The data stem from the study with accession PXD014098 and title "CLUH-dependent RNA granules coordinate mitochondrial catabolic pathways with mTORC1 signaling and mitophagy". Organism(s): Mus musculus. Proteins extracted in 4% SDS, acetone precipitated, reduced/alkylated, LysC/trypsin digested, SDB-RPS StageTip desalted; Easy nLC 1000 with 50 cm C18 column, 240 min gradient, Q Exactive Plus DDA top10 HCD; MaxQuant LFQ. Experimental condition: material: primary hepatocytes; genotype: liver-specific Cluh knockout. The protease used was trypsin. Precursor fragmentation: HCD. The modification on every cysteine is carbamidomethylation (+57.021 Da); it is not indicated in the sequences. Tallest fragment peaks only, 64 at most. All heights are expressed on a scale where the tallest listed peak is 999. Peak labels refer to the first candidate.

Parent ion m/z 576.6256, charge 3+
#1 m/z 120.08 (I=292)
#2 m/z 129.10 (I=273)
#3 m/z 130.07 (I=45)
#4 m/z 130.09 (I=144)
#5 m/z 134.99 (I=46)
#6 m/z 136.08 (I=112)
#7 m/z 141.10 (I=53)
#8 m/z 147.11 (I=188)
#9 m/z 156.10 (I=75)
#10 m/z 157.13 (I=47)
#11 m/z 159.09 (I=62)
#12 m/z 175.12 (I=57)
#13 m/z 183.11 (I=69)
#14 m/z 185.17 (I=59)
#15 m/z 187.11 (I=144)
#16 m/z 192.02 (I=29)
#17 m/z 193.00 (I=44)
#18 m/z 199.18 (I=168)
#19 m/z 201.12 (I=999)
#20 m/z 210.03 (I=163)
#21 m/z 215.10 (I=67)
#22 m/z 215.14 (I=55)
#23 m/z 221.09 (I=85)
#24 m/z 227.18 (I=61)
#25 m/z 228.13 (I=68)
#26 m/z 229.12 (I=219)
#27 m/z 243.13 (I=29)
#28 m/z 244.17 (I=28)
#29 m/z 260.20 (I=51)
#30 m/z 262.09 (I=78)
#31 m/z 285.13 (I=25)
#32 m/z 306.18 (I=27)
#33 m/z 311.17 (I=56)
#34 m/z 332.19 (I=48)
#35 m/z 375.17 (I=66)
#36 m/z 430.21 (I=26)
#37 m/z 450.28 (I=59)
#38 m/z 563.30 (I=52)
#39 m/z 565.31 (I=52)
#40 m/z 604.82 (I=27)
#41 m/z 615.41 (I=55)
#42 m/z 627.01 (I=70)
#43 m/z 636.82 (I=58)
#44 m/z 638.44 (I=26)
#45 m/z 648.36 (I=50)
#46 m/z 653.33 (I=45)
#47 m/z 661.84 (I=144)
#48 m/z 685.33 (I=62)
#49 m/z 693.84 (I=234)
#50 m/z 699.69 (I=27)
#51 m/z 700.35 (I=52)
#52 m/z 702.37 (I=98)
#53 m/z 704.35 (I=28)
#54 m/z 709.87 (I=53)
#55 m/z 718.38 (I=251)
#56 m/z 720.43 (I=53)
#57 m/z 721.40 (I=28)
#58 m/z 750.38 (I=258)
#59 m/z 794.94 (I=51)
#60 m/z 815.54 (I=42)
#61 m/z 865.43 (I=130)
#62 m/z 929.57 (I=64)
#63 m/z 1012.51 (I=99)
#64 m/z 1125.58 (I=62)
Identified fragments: 147.11 [y1 +K], 450.28 [y3 +RF], 565.31 [y4 +D], 702.37 [y5 +H], 865.43 [y6 +Y], 1012.51 [y7 +F], 1125.58 [y8 +L], 563.30 [y8²⁺], 636.82 [y9²⁺ +M[+15.9949]], 693.84 [y10²⁺ +N], 750.38 [y11²⁺ +I], 229.12 [b2 +DI], 129.10 [y1-H2O], 130.09 [y1-NH3], 604.82 [y9-CH4SO²⁺], 661.84 [y10-CH4SO²⁺], 685.33 [y10-NH3²⁺], 718.38 [y11-CH4SO²⁺], 201.12 [a2], 199.18 [II-CO internal], 227.18 [II internal], 228.13 [IN internal], 262.09 [NM[+15.9949] internal], 375.17 [INM[+15.9949] internal], 120.08 [immonium F], 136.08 [immonium Y]
Peptide call: DIINM[+15.9949]LFYHDRFK
Certainty: very high, 99%
Calculated mass: 1726.8501 Da
Mass error: +2.8 ppm
Cleavages seen: 10 of 12
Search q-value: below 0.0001
Source protein: Glycogen phosphorylase, liver form (Pygl, Q9ET01)
Residues: 761-773
Protein's organism: Mus musculus
Stretches of unproven order: D1-I2, R11-F12